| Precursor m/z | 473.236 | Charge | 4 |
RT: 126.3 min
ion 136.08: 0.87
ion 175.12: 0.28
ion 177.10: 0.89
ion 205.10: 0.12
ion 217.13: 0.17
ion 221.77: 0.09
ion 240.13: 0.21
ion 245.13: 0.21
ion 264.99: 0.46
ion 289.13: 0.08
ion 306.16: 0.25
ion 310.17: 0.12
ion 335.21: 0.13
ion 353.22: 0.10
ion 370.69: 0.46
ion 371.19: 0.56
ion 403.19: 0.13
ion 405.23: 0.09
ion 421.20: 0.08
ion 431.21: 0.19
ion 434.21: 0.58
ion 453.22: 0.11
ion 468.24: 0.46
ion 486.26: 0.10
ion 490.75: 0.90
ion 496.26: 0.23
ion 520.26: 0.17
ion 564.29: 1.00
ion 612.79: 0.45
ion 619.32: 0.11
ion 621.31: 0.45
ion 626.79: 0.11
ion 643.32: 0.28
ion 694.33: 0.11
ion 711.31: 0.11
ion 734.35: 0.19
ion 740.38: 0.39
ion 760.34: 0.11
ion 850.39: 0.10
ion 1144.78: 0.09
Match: EKLDYNFIREEFMR
Est. probability: 99%
Modified residues: none | Chemical formula: C85H128N22O25S | Theoretical neutral mass: 1888.9142 Da | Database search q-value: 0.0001 | Measured neutral mass: 1888.915 Da | Order not shown by the fragments: E1-D4
Fragment annotation:
ion 136.08: 0.87 imm Y
ion 175.12: 0.28 y1
ion 177.10: 0.89 ?
ion 205.10: 0.12 ?
ion 217.13: 0.17 ?
ion 221.77: 0.09 ?
ion 240.13: 0.21 b2-H2O
ion 245.13: 0.21 ?
ion 264.99: 0.46 ?
ion 289.13: 0.08 y2-NH3
ion 306.16: 0.25 y2
ion 310.17: 0.12 ?
ion 335.21: 0.13 ?
ion 353.22: 0.10 b3-H2O
ion 370.69: 0.46 ?
ion 371.19: 0.56 ?
ion 403.19: 0.13 ?
ion 405.23: 0.09 ?
ion 421.20: 0.08 ?
ion 431.21: 0.19 ?
ion 434.21: 0.58 y6^2+
ion 453.22: 0.11 y3
ion 468.24: 0.46 b4-H2O
ion 486.26: 0.10 b4
ion 490.75: 0.90 y7^2+
ion 496.26: 0.23 ?
ion 520.26: 0.17 ?
ion 564.29: 1.00 y8^2+
ion 612.79: 0.45 y9-NH3^2+
ion 619.32: 0.11 ?
ion 621.31: 0.45 y9^2+
ion 626.79: 0.11 ?
ion 643.32: 0.28 ?
ion 694.33: 0.11 y10-NH3^2+
ion 711.31: 0.11 y5
ion 734.35: 0.19 ?
ion 740.38: 0.39 ?
ion 760.34: 0.11 ?
ion 850.39: 0.10 y6-NH3
ion 1144.78: 0.09 ?

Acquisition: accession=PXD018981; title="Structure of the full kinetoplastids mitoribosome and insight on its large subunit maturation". Species listed for the study: Leishmania tarentolae and Trypanosoma cruzi cruzi. The proteins were cleaved with trypsin. Instrument of acquisition: Q Exactive.